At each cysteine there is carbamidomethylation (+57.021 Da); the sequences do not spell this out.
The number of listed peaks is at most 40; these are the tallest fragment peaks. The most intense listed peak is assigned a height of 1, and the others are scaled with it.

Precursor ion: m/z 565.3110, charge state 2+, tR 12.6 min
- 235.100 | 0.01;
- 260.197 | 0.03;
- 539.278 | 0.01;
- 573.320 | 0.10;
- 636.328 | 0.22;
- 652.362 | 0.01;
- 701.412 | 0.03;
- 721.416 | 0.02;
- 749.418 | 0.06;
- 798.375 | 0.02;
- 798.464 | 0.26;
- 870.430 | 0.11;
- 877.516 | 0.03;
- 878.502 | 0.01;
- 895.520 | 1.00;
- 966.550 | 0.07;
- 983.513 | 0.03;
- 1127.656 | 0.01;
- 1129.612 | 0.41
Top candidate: YAPPKPTDIK
Estimated confidence: 0.99
Close rivals: none close
Molecular formula: C53H84N12O15; Theoretical neutral mass: 1128.6179 Da; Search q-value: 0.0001; Organism: Periconia digitata; Precursor neutral mass: 1128.607 Da; Specificity: one end was not made by the enzyme
Peak labels: 895.520: y8+, 1129.612: precursor+, 798.464: y7+, 636.328: internal PPKPTD, 870.430: b8+, 573.320: y5+, 966.550: y9+, 701.412: y6+, 260.197: y2+, 983.513: b9+, 877.516: y8-H2O+, 539.278: internal PKPTD, 878.502: y8-NH3+, 652.362: internal PKPTDI

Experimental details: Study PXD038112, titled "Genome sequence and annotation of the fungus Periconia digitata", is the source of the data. Species of origin: Periconia digitata. Conditions of this sample: strain: Y3 (CNCM I-4278); material: mycelium. The peptides result from digestion with trypsin. These spectra were measured on timsTOF Pro.